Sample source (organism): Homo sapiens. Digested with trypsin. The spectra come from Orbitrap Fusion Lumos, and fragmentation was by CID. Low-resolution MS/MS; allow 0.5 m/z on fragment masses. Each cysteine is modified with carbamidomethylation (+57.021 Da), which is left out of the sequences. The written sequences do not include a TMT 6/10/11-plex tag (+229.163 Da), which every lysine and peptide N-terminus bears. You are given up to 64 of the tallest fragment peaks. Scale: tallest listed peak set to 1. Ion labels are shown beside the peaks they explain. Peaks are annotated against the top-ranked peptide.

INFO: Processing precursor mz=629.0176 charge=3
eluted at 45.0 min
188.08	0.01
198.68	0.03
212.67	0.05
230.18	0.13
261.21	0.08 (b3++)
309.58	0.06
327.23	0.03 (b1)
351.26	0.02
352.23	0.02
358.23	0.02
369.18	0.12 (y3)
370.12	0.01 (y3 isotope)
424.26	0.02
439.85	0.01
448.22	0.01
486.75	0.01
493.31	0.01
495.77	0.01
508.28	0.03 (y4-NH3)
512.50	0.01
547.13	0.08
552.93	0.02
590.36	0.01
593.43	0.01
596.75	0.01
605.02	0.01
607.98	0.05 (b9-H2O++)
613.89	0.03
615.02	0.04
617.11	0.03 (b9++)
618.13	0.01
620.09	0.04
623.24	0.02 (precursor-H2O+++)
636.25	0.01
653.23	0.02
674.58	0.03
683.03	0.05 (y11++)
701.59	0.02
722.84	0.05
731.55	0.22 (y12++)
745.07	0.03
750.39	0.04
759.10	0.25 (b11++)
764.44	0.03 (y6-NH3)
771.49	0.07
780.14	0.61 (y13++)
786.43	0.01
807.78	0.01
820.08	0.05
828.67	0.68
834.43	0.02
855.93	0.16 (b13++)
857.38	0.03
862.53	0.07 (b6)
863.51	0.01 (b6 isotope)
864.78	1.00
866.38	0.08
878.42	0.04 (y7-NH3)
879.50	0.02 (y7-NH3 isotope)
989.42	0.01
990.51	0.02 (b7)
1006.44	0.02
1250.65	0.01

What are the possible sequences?
1. PPPPPFQNQQRPPR | firm

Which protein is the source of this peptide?
Proline-rich protein 4 (PRR4, Q16378), residues 83 to 96.